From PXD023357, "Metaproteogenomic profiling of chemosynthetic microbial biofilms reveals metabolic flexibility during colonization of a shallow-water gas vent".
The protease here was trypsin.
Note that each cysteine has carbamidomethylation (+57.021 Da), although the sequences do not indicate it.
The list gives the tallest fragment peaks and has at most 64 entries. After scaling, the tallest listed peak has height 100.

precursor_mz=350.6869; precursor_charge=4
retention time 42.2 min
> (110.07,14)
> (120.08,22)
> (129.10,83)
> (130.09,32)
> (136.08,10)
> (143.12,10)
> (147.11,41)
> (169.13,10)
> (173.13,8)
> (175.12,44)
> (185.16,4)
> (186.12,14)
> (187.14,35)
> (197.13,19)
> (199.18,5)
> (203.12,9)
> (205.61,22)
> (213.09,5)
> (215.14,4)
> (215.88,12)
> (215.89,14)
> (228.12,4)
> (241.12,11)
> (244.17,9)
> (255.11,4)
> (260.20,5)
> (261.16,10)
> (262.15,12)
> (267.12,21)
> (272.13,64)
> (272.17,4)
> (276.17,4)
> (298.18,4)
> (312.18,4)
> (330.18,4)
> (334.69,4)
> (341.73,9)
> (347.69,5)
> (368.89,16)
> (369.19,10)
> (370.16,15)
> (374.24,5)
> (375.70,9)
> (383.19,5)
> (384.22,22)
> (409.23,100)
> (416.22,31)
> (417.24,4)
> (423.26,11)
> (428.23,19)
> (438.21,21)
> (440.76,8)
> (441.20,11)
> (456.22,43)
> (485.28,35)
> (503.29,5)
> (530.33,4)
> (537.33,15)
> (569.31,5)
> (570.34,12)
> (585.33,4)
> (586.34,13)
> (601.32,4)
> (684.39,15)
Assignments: y1 +R at 175.12; y2 +H at 312.18; y3 +P at 409.23; y4 +K at 537.33; y5 +F at 684.39; y6^2 +M[+15.9949] at 416.22; b2 +RD at 272.13; b3 +P at 369.19; b4 +S at 456.22; b5 +I at 569.31; y6-CH4SO^2 at 384.22; b2-NH3 at 255.11; b4-H2O at 438.21; a4 at 428.23; parent-CH4SO^4 at 334.69; int(PSI) at 298.18; immonium H at 110.07; immonium F at 120.08
Candidates, best first:
1. RDPSIM[+15.9949]FKPHR	confident, 99%
PTMs: oxidation on M6
Theoretical neutral mass: 1398.7190 Da
Error: -0.4 ppm
Share of listed intensity explained: 43%
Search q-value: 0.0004
Measured neutral mass: 1398.718 Da